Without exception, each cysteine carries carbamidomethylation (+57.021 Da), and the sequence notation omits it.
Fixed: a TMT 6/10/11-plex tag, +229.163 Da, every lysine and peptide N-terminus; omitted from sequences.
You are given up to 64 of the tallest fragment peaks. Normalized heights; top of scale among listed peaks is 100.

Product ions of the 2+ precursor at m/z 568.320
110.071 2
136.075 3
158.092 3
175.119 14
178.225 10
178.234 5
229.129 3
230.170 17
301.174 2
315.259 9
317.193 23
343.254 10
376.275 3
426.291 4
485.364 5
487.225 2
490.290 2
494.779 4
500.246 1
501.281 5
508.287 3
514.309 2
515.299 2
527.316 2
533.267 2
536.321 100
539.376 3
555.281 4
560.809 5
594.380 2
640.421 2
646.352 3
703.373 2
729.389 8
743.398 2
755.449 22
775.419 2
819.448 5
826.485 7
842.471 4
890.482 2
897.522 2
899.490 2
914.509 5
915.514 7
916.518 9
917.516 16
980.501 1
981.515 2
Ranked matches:
* LM(ox)ITDAAR (99%)
Modifications: oxidation on M2; Share of listed intensity explained: 68%; From protein: Microtubule-associated protein 1B (Map1b, P15205); Residues: 126-133; Protein's organism: Rattus norvegicus; Precursor neutral mass: 1134.625 Da
Fragment annotation:
m/z 175.119: y1
m/z 317.193: y3
m/z 533.267: y5
m/z 646.352: y6
m/z 343.254: b1
m/z 490.290: b2
m/z 819.448: b5
m/z 890.482: b6
m/z 158.092: y1-17
m/z 229.129: y2-17
m/z 729.389: y7-64
m/z 426.291: b2-64
m/z 539.376: b3-64
m/z 640.421: b4-64
m/z 755.449: b5-64
m/z 826.485: b6-64
m/z 897.522: b7-64
m/z 315.259: a1
m/z 536.321: precursor-64^2
m/z 230.170: cleaved tag

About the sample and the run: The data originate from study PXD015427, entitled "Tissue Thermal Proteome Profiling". Species sampled: Rattus norvegicus. Proteolytic enzyme: trypsin. Note that the data were acquired on Q Exactive with HCD fragmentation.